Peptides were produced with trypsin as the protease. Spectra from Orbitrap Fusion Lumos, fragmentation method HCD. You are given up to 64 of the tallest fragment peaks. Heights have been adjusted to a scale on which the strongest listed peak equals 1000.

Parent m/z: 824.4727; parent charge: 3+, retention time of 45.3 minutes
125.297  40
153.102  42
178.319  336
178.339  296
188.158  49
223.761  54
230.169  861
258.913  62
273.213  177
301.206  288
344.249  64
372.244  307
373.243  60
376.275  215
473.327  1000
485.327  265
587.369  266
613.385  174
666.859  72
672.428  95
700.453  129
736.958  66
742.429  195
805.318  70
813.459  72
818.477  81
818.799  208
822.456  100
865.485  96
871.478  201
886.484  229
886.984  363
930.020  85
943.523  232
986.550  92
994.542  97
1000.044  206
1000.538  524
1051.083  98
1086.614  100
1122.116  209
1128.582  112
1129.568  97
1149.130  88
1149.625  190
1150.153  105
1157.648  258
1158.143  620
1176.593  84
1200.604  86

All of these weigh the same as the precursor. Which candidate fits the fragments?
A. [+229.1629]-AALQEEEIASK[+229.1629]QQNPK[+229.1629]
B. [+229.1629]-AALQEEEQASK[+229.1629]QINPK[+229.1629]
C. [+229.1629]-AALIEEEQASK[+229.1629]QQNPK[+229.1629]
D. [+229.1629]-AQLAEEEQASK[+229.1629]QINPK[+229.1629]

Which one? B, [+229.1629]-AALQEEEQASK[+229.1629]QINPK[+229.1629]. Count of matched b and y ions: 12 for A, 17 for B, 7 for C and 15 for D.

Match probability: 99%
Ions assigned:
| m/z | ion |
|---|---|
| 230.169 | cleaved tag |
| 273.213 | a1 |
| 301.206 | b1 |
| 344.249 | a2 |
| 372.244 | b2 |
| 376.275 | y1 |
| 473.327 | y2 |
| 485.327 | b3 |
| 587.369 | y3 |
| 613.385 | b4 |
| 672.428 | y8^2+ |
| 700.453 | y4 |
| 742.429 | b5 |
| 813.459 | b11-18^2+ |
| 818.477 | parent-18^3+ |
| 818.799 | parent-17^3+ |
| 822.456 | b11^2+ |
| 865.485 | y11^2+ |
| 871.478 | b6 |
| 886.484 | b12^2+ |
| 886.984 | b12^2+ iso1 |
| 930.020 | y12^2+ |
| 1000.044 | b14^2+ |
| 1128.582 | b8 |